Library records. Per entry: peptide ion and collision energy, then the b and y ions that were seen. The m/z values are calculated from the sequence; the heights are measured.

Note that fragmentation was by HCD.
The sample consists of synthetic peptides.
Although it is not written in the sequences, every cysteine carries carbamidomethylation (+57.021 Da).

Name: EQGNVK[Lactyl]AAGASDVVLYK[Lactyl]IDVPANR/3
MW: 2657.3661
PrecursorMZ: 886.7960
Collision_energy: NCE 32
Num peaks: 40
175.119 20 y1
258.108 4 b2
289.162 1 y2
315.130 1 b3
360.199 1 y3
429.173 4 b4
457.252 100 y4
464.230 4 b9^2
499.749 3 b10^2
528.241 8 b5
556.320 47 y5
574.309 3 y9^2
600.778 5 b12^2
650.312 12 b13^2
671.347 42 y6
699.847 1 b14^2
728.357 10 b6
784.431 35 y7
799.394 8 b7
837.920 4 b16^2
870.432 12 b8
930.497 1 y17^2
984.547 21 y8
994.520 1 b18^2
998.490 13 b10
1052.034 2 b19^2
1085.522 2 b11
1101.568 2 b20^2
1147.611 26 y9
1185.613 1 b22^2
1200.549 8 b12
1201.140 1 y22^2
1260.695 13 y10
1299.618 7 b13
1359.763 1 y11
1398.686 4 b14
1511.770 2 b15
1573.858 1 y13
1674.833 1 b16
1988.033 1 b18

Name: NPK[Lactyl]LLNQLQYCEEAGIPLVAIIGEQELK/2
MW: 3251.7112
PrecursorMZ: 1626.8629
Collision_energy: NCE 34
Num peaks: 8
412.219 100 b3
525.303 74 b4
638.387 37 b5
703.362 88 y6
816.446 85 y7
993.573 41 b8
1000.567 46 y9
1309.773 73 y12

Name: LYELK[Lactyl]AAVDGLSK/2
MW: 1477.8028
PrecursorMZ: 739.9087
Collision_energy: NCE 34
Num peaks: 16
147.113 4 y1
234.145 7 y2
277.155 16 b2
404.250 12 y4
406.197 15 b3
480.774 3 b8^2
519.277 11 y5
519.281 11 b4
537.314 2 y10^2
618.346 5 y6
689.383 15 y7
760.420 22 y8
960.540 100 b8
1073.620 10 y10
1202.663 9 y11
1365.726 2 y12

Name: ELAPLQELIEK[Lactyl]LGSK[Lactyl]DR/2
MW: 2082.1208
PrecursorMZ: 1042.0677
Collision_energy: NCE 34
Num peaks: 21
175.119 64 y1
243.134 35 b2
290.146 11 y2
314.171 6 b3
411.224 3 b4
490.262 12 y3
524.308 2 b5
577.294 19 y4
634.315 92 y5
652.366 4 b6
747.400 64 y6
781.409 4 b7
894.493 3 b8
947.516 68 y7
1076.558 100 y8
1189.642 100 y9
1302.726 68 y10
1431.769 64 y11
1559.828 28 y12
1672.912 13 y13
1769.964 19 y14

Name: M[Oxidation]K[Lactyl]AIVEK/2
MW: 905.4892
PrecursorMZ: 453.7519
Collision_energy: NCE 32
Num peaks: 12
147.113 88 y1
276.155 55 y2
348.159 44 b2
375.224 55 y3
380.234 3 y6^2
419.196 41 b3
488.308 56 y4
532.280 28 b4
559.345 100 y5
631.348 14 b5
759.461 22 y6
760.391 3 b6

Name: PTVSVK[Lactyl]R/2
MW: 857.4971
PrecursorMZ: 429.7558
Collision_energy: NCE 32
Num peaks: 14
175.119 20 y1
199.108 47 b2
281.171 4 y4^2
298.176 4 b3
330.706 1 y5^2
342.700 1 b6^2
375.235 5 y2
385.208 7 b4
474.303 13 y3
484.277 1 b5
561.336 66 y4
660.404 100 y5
684.393 1 b6
761.452 83 y6

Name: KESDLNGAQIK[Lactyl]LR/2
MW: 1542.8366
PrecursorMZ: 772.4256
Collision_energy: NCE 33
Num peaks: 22
175.119 32 y1
258.145 13 b2
288.203 13 y2
345.177 7 b3
460.204 22 b4
488.319 19 y3
573.288 13 b5
601.403 18 y4
687.331 9 b6
708.378 9 y12^2
729.462 24 y5
800.499 15 y6
815.389 3 b8
857.520 85 y7
943.448 7 b9
971.563 89 y8
1056.532 6 b10
1084.647 53 y9
1199.674 22 y10
1286.706 100 y11
1369.732 5 b12
1415.749 53 y12